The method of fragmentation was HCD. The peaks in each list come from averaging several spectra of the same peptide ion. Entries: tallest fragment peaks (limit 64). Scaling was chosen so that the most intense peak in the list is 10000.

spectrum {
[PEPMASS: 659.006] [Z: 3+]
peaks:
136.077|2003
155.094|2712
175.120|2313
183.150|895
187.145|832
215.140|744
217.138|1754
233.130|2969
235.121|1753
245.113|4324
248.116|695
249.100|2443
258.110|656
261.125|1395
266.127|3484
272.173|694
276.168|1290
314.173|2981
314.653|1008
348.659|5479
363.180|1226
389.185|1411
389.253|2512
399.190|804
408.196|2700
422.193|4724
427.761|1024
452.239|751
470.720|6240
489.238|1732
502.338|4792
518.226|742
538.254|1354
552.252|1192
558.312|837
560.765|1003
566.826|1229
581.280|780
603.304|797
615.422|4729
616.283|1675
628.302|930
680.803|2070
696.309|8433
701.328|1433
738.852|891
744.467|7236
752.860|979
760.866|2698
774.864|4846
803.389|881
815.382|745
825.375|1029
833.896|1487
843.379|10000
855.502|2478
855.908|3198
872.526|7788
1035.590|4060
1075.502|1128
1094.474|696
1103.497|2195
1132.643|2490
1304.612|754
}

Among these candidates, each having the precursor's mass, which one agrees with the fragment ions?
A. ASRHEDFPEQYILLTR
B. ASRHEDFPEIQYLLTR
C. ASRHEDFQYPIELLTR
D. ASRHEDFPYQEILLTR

Chosen: D (ASRHEDFPYQEILLTR).

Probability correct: 0.99
Annotated peaks:
175.120	y1
276.168	y2
389.253	y3
502.338	y4
615.422	y5
744.467	y6
872.526	y7
1035.590	y8
1132.643	y9
566.826	y9^2
452.239	b4
581.280	b5
696.309	b6
348.659	b6^2
843.379	b7
422.193	b7^2
470.720	b8^2
1103.497	b9
552.252	b9^2
616.283	b10^2
680.803	b11^2
855.502	y7-NH3
427.761	y7-H2O^2
558.312	y9-NH3^2
825.375	b7-H2O
815.382	a7
1075.502	a9
187.145	int. LT-CO
215.140	int. LT
233.130	int. PY-CO
258.110	int. QE
261.125	int. PY
389.185	int. PYQ
408.196	int. FPY
518.226	int. PYQE
136.077	imm(Y)